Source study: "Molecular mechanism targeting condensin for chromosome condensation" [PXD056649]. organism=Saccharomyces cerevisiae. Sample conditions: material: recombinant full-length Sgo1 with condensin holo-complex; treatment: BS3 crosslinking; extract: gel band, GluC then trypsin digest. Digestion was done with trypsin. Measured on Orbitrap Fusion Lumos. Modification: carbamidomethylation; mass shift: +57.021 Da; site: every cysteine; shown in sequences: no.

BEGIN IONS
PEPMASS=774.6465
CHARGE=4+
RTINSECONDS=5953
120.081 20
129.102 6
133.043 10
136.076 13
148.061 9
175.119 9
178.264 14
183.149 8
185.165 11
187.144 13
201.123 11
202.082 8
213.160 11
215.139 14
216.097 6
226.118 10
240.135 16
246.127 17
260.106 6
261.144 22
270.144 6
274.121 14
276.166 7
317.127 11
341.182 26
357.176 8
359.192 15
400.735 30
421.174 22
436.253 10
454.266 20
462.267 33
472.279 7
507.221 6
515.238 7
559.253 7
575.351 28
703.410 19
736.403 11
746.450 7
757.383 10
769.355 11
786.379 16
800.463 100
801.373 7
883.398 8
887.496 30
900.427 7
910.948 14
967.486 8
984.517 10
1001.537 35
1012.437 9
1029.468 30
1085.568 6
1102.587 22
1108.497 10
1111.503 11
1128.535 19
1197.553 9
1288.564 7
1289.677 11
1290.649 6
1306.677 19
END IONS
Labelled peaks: 175.119 (y1 +R), 276.166 (y2 +T), 462.267 (y4 +SV), 575.351 (y5 +I), 703.410 (y6 +Q), 800.463 (y7 +P), 400.735 (y7^2+), 887.496 (y8 +S), 1001.537 (y9 +N), 1102.587 (y10 +T), 1306.677 (y12 +GF), 359.192 (b4), 472.279 (b5 +I), 984.517 (y9-NH3), 1085.568 (y10-NH3), 240.135 (b3-H2O), 341.182 (b4-H2O), 454.266 (b5-H2O), 185.165 (internal IV-CO), 187.144 (internal TI-CO), 201.123 (internal VT), 202.082 (internal SN), 213.160 (internal IV), 215.139 (internal TI), 216.097 (internal NT), 226.118 (internal PQ), 120.081 (immonium F)
Best match: ASVTIVFDNTDKSNSPIGFTNSPQISVTR (0.90)
Elemental formula: C134H215N37O47
Theoretical neutral mass: 3094.5571 Da
Matched intensity: 57%
Bond coverage: 12 of 28
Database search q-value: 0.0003
From protein: Structural maintenance of chromosomes protein 2 (SMC2, P38989)
Location: 77-105
Protein's organism: Saccharomyces cerevisiae
Residues the ladder does not order: A1-T4, V6-I17, G18-F19, S26-V27